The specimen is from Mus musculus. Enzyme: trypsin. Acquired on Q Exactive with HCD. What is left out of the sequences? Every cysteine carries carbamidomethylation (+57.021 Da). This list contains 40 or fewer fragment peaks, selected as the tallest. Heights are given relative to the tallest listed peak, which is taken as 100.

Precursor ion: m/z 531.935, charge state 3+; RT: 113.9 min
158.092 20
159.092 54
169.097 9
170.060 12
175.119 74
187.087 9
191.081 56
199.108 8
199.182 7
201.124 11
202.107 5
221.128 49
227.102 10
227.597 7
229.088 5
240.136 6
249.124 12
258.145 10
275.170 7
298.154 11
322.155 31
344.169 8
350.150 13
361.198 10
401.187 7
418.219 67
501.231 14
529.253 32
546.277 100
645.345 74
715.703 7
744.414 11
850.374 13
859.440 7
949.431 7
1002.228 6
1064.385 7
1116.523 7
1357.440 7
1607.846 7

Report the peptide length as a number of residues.
Peptide length = 12 residues.

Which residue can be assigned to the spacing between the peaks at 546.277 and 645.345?
The spacing of 99.068 matches valine (V), whose residue mass is 99.068.

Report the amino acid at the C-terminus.
It is arginine (R).

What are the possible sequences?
{"YWKEQDVVQGWR": "confident, 99%"}

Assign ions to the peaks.
  158.092 y1-NH3
  159.092 imm W
  175.119 y1
  240.136 int KE-H2O
  258.145 int KE
  322.155 a2
  344.169 y2-NH3
  350.150 b2
  361.198 y2
  418.219 y3
  501.231 int KEQD
  529.253 y4-NH3
  546.277 y4
  645.345 y5
  744.414 y6
  850.374 b6
  859.440 y7
  949.431 b7

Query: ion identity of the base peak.
The peak at m/z 546.277 is assigned to y4, which represents the last 4 residues (QGWR), charge 1+.

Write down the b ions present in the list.
b2, b6 and b7.

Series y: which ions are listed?
y1, y2, y3, y4, y5, y6 and y7.